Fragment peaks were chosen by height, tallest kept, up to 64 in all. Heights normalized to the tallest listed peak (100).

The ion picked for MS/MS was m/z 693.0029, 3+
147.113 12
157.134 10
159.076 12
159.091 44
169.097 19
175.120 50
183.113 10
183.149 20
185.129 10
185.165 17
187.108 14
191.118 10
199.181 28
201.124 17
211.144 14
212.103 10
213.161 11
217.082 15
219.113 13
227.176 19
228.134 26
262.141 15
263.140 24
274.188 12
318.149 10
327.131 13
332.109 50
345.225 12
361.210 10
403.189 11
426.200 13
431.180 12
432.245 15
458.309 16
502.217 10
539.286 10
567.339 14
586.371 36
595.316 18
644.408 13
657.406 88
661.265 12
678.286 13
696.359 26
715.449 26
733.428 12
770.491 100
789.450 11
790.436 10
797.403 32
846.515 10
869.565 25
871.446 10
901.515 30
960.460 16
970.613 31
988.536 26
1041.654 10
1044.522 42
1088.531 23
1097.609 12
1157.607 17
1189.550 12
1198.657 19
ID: LNMDGFPLTGAYTTYAVDK
ID confidence: near certain
Modifications: none
Mass error: -0.3 ppm
Explained intensity: 18%
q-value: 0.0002
Species: Streptomyces rimosus
Residues whose order the peaks leave open: L1-N2, M3-F6, P7-L8, G10-A11
Matched peaks: y1 (147.113) | y2 (262.141) | y3 (361.210) | y4 (432.245) | y5 (595.316) | y6 (696.359) | y7 (797.403) | y8 (960.460) | y10 (1088.531) | y11 (1189.550) | b2 (228.134) | b6 (678.286) | b6-NH3 (661.265)

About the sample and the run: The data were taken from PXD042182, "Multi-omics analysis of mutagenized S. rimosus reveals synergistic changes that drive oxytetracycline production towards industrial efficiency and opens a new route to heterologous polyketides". The sample under study is from Streptomyces rimosus subsp. rimosus. Sample details: material: cells. Digestion enzyme: trypsin. Instrument: Q Exactive HF. Fragment peaks have been charge-reduced to 1+ wherever their charge could be determined.